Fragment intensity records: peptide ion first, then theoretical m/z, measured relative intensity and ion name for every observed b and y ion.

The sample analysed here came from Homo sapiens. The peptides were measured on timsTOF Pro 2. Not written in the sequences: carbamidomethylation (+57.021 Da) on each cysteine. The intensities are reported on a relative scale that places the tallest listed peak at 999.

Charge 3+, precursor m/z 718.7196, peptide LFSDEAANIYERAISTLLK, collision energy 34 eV
	261.160/221 "b2"
	348.192/287 "b3"
	451.295/225 "y8++"
	463.219/250 "b4"
	561.361/150 "y5"
	710.912/358 "y12++"
	746.430/366 "y13++"
	781.949/754 "y14++"
	797.399/320 "b14++"
	846.470/408 "y15++"
	903.983/325 "y16++"
	947.499/999 "y17++"
	947.981/641 "b17++"
	1021.034/408 "y18++"
	1124.526/37 "b10"
	1193.689/599 "y10"

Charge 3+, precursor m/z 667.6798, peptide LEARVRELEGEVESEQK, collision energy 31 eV
	275.171/449 "y2"
	404.214/34 "y3"
	427.746/451 "b7++"
	470.272/368 "b4"
	491.246/418 "y4"
	548.809/659 "b9++"
	620.289/229 "y5"
	641.841/380 "b11++"
	691.375/278 "b12++"
	719.357/374 "y6"
	725.442/260 "b6"
	755.897/294 "b13++"
	766.384/281 "y13++"
	799.413/176 "b14++"
	848.400/176 "y7"
	863.934/999 "b15++"
	905.421/294 "y8"
	927.963/232 "b16++"
	1034.464/179 "y9"

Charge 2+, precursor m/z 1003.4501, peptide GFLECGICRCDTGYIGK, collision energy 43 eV
	317.218/338 "y3"
	638.351/999 "y6"
	664.276/492 "b6"
	777.360/522 "b7"
	1399.646/430 "y12"
	1689.682/669 "b14"

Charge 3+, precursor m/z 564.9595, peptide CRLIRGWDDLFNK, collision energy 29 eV
	408.224/575 "y3"
	521.308/477 "y4"
	543.307/424 "b4"
	586.785/916 "b9++"
	636.335/893 "y5"
	643.327/916 "b10++"
	716.861/999 "b11++"
	751.362/598 "y6"
	773.883/984 "b12++"
	937.441/522 "y7"

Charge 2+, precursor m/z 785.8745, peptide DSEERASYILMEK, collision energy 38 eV
	276.155/855 "y2"
	407.196/837 "y3"
	461.151/999 "b4"
	633.364/882 "y5"
	688.290/945 "b6"
	954.496/261 "y8"
	1051.469/351 "b9"
	1164.553/810 "b10"
	1295.594/522 "b11"

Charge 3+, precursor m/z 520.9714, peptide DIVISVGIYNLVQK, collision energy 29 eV
	374.240/999 "y3"
	441.271/488 "b4"
	601.367/987 "y5"
	764.430/773 "y6"
	934.536/583 "y8"
	1120.636/963 "y10"

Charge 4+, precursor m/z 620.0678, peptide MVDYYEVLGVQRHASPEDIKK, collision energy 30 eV
	275.208/635 "y2"
	388.292/380 "y3"
	408.727/229 "y7++"
	503.319/281 "y4"
	654.855/500 "y11++"
	672.270/370 "b5"
	729.414/999 "y6"
	732.900/681 "y13++"
	789.442/208 "y14++"
	801.312/468 "b6"
	816.446/390 "y7"
	838.976/603 "y15++"
	900.381/395 "b7"
	903.497/276 "y16++"
	923.451/448 "b16++"
	985.029/307 "y17++"

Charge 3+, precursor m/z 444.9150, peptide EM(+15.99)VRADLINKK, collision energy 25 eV
	389.251/605 "y3"
	479.296/663 "y8++"
	502.335/864 "y4"
	602.348/817 "y10++"
	615.419/999 "y5"
	718.319/682 "b6"
	730.446/922 "y6"

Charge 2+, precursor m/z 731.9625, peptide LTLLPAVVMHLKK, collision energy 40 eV
	275.208/502 "y2"
	328.223/999 "b3"
	388.292/341 "y3"
	441.307/562 "b4"
	525.351/580 "y4"
	656.391/634 "y5"
	755.460/425 "y6"
	854.528/54 "y7"
	925.565/497 "y8"
	1022.618/999 "y9"
	1135.702/443 "y10"
	1248.786/467 "y11"
	1316.812/54 "b12"

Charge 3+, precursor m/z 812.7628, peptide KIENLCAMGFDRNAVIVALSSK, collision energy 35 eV
	242.186/623 "b2"
	485.272/480 "b4"
	579.354/999 "y11++"
	598.356/610 "b5"
	710.401/733 "y13++"
	804.432/610 "y15++"
	829.424/694 "b7"
	839.951/746 "y16++"
	860.419/506 "b15++"
	916.961/649 "b16++"
	919.966/441 "y17++"
	976.508/506 "y18++"
	1002.014/422 "b18++"
	1098.051/376 "y20++"
	1102.072/558 "b20++"

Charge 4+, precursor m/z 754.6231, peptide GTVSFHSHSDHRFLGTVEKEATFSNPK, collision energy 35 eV
	244.166/782 "y2"
	345.177/405 "b4"
	445.241/550 "y4"
	447.222/463 "y8++"
	511.269/386 "y9++"
	575.791/637 "y10++"
	592.309/531 "y5"
	629.304/666 "b6"
	693.357/999 "y6"
	716.336/236 "b7"
	748.345/381 "b13++"
	760.901/396 "y14++"
	764.394/854 "y7"
	804.887/574 "b14++"
	834.436/565 "y15++"
	853.395/372 "b8"
	883.922/647 "b16++"
	893.436/555 "y8"
	933.456/415 "b17++"
	940.427/43 "b9"
	997.977/492 "b18++"
	1021.531/348 "y9"
	1055.454/816 "b10"
	1062.025/531 "b19++"
	1150.574/314 "y10"
	1150.575/420 "y20++"
	1192.513/203 "b11"
	1350.690/425 "y12"